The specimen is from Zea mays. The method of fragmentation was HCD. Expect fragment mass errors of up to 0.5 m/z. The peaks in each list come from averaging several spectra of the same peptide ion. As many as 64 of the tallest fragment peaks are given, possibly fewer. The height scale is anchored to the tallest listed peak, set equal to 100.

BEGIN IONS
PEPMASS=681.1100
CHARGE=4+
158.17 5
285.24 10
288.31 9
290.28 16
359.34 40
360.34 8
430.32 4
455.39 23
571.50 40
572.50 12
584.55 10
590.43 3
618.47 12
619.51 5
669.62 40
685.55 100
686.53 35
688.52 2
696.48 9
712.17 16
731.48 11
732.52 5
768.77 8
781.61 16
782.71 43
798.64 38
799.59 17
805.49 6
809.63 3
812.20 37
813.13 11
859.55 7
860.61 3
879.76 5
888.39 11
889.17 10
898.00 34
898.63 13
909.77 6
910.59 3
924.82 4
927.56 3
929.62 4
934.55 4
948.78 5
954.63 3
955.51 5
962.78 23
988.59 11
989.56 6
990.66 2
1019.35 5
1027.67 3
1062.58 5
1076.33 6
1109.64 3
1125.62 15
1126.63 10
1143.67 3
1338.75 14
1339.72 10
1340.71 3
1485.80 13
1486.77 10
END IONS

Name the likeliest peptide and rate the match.
AVHFYLQEHPDLINDMLNVLALR (prob. 99%)

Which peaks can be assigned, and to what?
288.31 y2; 359.34 y3; 571.50 y5; 685.55 y6; 798.64 y7; 929.62 y8; 618.47 b5; 731.48 b6; 859.55 b7; 430.32 b7++; 988.59 b8; 669.62 b11++; 782.71 b13++; 962.78 b16++; 1019.35 b17++; 1076.33 b18++; 812.20 b21+++; 158.17 y1-NH3; 781.61 y7-NH3; 1027.67 y9-NH3; 290.28 b3-H2O; 590.43 a5; 455.39 b4 or y4-NH3; 696.48 y18-H2O+++ or y18-NH3+++; 1125.62 b9 or b19++; 360.34 y3 isotope; 572.50 y5 isotope; 619.51 b5 isotope; 686.53 y6 isotope; 732.52 b6 isotope; 799.59 y7 isotope; 860.61 b7 isotope; 989.56 b8 isotope